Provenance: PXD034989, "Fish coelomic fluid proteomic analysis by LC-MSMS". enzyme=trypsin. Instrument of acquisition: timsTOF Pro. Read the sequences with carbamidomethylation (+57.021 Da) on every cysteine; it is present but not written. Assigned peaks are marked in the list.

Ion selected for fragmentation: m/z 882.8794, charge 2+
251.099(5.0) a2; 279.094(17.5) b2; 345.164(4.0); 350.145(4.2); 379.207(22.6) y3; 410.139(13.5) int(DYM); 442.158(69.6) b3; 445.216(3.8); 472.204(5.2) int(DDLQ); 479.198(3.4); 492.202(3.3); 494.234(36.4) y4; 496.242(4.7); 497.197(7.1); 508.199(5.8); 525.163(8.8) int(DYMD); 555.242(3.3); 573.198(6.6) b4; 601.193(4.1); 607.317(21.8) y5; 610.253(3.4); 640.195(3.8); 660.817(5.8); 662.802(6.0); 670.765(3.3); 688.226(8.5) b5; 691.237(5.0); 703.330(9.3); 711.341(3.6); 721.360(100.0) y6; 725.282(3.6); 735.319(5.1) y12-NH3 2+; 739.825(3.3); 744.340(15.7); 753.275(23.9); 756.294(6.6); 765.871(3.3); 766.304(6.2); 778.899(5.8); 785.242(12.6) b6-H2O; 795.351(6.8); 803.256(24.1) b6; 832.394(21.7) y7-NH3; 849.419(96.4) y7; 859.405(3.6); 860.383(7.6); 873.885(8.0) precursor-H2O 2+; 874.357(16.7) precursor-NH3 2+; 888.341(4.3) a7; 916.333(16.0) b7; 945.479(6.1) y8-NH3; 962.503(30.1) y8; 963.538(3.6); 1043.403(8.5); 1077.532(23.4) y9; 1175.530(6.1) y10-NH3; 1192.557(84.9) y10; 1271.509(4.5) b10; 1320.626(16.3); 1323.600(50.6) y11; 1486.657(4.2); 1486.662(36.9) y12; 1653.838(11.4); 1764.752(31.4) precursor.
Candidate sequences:
- YDYMDDLQNLDGFR (0.99)
Modified residues: none | Elemental formula: C77H109N19O27S | Share of listed intensity explained: 79% | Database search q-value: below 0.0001 | Protein match: glycerophosphocholine cholinephosphodiesterase (enpp6, A0A6P6N4T0) | Precursor neutral mass: 1763.744 Da | Stretches of unproven order: Y1-D2, G12-R14